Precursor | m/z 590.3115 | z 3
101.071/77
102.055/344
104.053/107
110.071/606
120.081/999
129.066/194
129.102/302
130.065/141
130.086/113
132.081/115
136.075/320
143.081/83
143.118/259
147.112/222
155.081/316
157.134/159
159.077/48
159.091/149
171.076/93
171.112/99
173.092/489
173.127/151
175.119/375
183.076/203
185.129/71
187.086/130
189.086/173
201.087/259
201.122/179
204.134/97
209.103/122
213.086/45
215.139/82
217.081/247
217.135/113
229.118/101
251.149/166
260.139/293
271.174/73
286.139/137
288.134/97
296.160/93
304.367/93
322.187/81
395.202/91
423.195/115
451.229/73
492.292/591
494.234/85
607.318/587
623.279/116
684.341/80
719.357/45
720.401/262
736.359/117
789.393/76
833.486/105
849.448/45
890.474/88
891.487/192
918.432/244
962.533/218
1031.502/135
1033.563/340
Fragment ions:
| m/z | ion |
|---|---|
| 175.119 | y1 |
| 492.292 | y4 |
| 607.318 | y5 |
| 720.401 | y6 |
| 833.486 | y7 |
| 962.533 | y8 |
| 1033.563 | y9 |
| 201.087 | b2 |
| 736.359 | b7 |
| 271.174 | y2-NH3 |
| 183.076 | b2-H2O |
| 296.160 | b3-H2O |
| 789.393 | b8-H2O |
| 395.202 | b8-H2O++ |
| 918.432 | b9-H2O |
| 102.055 | a1 |
| 173.092 | a2 |
| 143.118 | int LG-CO |
| 157.134 | int AL-CO |
| 171.112 | int LG |
| 185.129 | int AL |
| 201.122 | int DL-CO |
| 209.103 | int HA |
| 229.118 | int DL |
| 251.149 | int LH |
| 286.139 | int LGD |
| 322.187 | int LHA |
| 423.195 | int GDLH |
| 451.229 | int LHAE |
| 110.071 | imm(H) |
| 120.081 | imm(F) |
Shortlist:
1. EALGDLHAELLDGFLR	secure
Molecular formula: C79H125N21O25
Theoretical neutral mass: 1767.9155 Da
Mass error: -1.6 ppm
Matched intensity: 62%
Protein match: 1,3-beta-glucan synthase component FKS1-like domain-containing protein (PCOR1329_LOCUS12692, A0ABN9QKB2)
Residues: 288-303
Neutral mass: 1767.913 Da
Residues whose order the peaks leave open: E1-A2, L3-H7, G13-L15

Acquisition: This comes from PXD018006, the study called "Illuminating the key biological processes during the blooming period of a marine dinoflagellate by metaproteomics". Species: Prorocentrum donghaiense. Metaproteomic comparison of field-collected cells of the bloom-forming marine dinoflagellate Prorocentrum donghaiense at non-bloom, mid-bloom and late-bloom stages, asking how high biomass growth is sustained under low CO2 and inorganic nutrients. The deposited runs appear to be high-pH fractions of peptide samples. Sample conditions: material: cells (field phytoplankton); setting: coastal sea, dinoflagellate bloom area; extract: tryptic peptides, high-pH reversed-phase fraction. enzyme=trypsin. Instrument and fragmentation method: Q Exactive HF, HCD.